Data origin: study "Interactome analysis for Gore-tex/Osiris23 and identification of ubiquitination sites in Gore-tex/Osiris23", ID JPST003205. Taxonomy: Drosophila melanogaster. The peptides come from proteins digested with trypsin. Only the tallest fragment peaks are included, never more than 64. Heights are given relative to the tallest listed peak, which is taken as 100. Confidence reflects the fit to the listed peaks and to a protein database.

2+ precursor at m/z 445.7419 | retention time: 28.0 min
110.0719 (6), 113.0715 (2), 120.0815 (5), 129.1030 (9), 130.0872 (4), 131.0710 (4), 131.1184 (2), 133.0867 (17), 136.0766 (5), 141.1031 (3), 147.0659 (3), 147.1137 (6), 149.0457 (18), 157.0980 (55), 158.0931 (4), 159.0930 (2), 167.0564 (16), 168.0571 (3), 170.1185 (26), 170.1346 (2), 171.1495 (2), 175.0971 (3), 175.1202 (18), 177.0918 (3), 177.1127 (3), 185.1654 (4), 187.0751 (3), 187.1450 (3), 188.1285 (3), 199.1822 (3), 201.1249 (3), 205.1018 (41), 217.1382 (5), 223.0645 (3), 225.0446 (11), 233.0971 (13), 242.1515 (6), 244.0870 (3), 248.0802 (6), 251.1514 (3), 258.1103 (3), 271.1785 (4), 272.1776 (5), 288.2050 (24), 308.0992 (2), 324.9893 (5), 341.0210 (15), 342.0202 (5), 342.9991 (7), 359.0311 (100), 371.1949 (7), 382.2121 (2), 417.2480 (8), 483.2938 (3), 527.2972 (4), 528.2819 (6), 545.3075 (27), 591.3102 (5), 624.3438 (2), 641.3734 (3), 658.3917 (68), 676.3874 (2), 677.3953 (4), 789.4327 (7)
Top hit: TMLQEIR
Certainty: confident
Chemical formula: C37H67N11O12S
Calculated mass: 889.4691 Da
Precursor error: +0.1 ppm
Matched intensity: 36%
Bonds covered: 6 of 6
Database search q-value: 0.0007
Species: Drosophila melanogaster
Neutral mass: 889.469 Da
Residues whose order the peaks leave open: none
Fragment annotation:
mz,ion
158.0931,y1-NH3
175.1202,y1
205.1018,a2
233.0971,b2
271.1785,y2-NH3
288.2050,y2
371.1949,internal LQE
417.2480,y3
527.2972,y4-H2O
528.2819,y4-NH3
545.3075,y4
658.3917,y5
789.4327,y6